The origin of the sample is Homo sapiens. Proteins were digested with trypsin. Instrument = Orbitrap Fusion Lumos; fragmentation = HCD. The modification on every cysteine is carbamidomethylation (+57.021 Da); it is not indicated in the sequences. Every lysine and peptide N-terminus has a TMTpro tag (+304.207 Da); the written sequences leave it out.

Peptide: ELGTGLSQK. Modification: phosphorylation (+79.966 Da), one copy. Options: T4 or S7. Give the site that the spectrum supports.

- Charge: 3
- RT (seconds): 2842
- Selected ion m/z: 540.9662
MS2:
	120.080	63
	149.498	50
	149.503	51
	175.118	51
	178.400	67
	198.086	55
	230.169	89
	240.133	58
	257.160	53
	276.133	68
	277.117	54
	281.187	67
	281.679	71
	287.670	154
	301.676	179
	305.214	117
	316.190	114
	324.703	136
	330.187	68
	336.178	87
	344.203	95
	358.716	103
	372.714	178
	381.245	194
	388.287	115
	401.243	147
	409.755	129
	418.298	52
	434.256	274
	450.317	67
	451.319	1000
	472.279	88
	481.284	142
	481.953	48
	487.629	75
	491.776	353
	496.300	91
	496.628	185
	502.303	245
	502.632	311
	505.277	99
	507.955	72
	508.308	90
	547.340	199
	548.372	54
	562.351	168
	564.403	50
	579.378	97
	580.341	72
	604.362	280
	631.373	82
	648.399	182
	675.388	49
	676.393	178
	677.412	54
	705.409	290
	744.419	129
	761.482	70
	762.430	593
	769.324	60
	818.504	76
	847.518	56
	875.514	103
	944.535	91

The position is S7, as in ELGTGLS[Phospho]QK. Ion(s) b(4) at 705.409, b(5) at 762.430 and b(6) at 875.514: match for S7, no match for T4.

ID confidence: firm, 99%
Identified fragments:
281.679,y(2)-NH3++
305.214,intact tag
324.703,y(3)-H3PO4++
381.245,y(4)-H3PO4++
409.755,y(5)-H3PO4++
434.256,b(1)
451.319,y(1)
508.308,precursor-H3PO4+++
547.340,b(2)
562.351,y(2)-NH3
579.378,y(2)
604.362,b(3)
648.399,y(3)-H3PO4
677.412,a(4)
705.409,b(4)
744.419,b(5)-H2O
761.482,y(4)-H3PO4
762.430,b(5)
818.504,y(5)-H3PO4
847.518,a(6)
875.514,b(6)
944.535,b(7)-H3PO4